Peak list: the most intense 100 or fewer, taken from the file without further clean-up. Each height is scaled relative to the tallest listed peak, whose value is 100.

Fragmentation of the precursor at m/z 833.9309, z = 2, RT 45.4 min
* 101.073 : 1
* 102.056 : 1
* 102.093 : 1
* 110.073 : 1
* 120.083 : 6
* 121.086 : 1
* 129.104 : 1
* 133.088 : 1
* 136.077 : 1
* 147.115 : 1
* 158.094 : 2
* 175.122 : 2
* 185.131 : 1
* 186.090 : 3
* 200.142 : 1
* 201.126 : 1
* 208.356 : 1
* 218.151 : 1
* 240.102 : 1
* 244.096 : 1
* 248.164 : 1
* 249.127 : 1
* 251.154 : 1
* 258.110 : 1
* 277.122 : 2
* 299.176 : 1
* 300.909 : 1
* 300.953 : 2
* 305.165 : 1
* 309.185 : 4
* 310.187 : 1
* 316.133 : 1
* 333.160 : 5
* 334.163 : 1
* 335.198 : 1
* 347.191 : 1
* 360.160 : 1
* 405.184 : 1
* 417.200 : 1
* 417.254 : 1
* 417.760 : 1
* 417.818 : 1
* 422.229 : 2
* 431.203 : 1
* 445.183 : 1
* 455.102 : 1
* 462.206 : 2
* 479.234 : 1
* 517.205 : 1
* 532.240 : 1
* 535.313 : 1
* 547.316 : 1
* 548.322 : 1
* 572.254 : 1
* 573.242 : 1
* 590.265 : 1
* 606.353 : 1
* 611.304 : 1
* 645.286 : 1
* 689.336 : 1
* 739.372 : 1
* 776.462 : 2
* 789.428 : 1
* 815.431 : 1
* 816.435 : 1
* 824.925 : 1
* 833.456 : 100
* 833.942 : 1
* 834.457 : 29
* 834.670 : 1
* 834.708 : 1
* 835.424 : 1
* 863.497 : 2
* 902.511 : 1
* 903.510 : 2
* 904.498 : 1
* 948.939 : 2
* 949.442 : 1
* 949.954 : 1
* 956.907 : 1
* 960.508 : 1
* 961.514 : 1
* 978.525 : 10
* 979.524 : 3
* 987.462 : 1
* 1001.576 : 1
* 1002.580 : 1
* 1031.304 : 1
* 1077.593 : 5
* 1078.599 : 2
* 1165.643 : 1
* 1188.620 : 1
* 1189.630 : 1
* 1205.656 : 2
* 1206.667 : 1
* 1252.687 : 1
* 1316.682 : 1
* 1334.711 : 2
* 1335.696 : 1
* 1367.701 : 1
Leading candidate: NAFEQVN(deam)SGLALSSTK
Estimated probability: 99%
Other contenders: -
Mods: deamidation on N7
Molecular formula: C71H115N19O27
Error: +15.7 ppm
Matched intensity: 29%
Bond coverage: 13 of 15
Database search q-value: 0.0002
Precursor neutral mass: 1665.847 Da
Residues whose order the peaks leave open: N1-A2, G9-L10
Fragment assignments:
y1 147.115
y2 248.164
y3 335.198
y4 422.229
y5 535.313
y6 606.353
y8 776.462
y9 863.497
y10 978.525
y11 1077.593
y12 1205.656
y13 1334.711
b2 186.090
b3 333.160
b4 462.206
b5 590.265
b6 689.336
y1-18 129.104
y10-18 960.508
y12-17 1188.620
y13-18 1316.682
b3-17 316.133
b4-17 445.183
b5-18 572.254
b5-17 573.242
a2 158.094
a3 305.165
precursor-18^2+ 824.925
internal-LA 185.131
internal-LS 201.126
internal-EQ-18 240.102
internal-FE-28 249.127
internal-EQ 258.110
internal-FE 277.122
internal-FEQ 405.184
imm(Q) 101.073
imm(E) 102.056
imm(F) 120.083
imm(F) isotope 121.086
b3 isotope 334.163
y10-18 isotope 961.514
y10 isotope 979.524
y11 isotope 1078.599
y12-17 isotope 1189.630
y12 isotope 1206.667

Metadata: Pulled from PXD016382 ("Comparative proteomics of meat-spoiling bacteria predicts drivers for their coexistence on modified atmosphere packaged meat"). Proteins were cut into peptides with trypsin. Fragmentation: HCD; instrument: Q Exactive HF-X.